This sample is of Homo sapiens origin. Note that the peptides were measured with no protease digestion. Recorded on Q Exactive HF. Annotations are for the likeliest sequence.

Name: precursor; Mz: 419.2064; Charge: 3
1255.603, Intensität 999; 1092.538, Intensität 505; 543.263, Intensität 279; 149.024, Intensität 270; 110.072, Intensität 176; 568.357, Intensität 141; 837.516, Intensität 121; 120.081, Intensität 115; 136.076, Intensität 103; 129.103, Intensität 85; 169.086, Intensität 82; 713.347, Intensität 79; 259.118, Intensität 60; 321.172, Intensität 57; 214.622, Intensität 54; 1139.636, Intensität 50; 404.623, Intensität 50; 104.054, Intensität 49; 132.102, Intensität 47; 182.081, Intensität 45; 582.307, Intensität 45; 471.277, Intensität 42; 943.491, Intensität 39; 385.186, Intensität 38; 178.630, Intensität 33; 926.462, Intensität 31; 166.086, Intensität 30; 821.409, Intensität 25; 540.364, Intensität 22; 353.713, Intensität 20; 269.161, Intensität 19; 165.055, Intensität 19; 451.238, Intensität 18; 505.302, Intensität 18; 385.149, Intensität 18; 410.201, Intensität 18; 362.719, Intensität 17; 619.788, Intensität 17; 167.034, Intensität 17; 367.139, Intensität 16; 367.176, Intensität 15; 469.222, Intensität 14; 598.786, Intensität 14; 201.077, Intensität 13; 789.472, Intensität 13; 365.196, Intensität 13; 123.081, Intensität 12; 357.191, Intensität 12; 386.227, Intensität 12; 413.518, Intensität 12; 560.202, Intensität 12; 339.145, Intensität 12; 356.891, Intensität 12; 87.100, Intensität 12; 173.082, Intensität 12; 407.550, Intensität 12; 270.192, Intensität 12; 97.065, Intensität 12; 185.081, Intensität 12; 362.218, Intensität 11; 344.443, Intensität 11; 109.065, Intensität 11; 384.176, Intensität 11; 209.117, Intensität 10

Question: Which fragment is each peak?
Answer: y1 182.08 | y3 469.22 | y4 582.31 | y5 713.35 | b3++ 214.62 | b4 543.26 | b7 943.49 | b7-NH3 926.46 | precursor 1255.60 | imm. M 104.05 | imm. Y 136.08

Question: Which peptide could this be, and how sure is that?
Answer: RRDDMLRMY [99%]

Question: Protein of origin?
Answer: Dynamin-2 (DNM2, P50570), residues 718 to 726.

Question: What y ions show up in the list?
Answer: y1, y3, y4 and y5.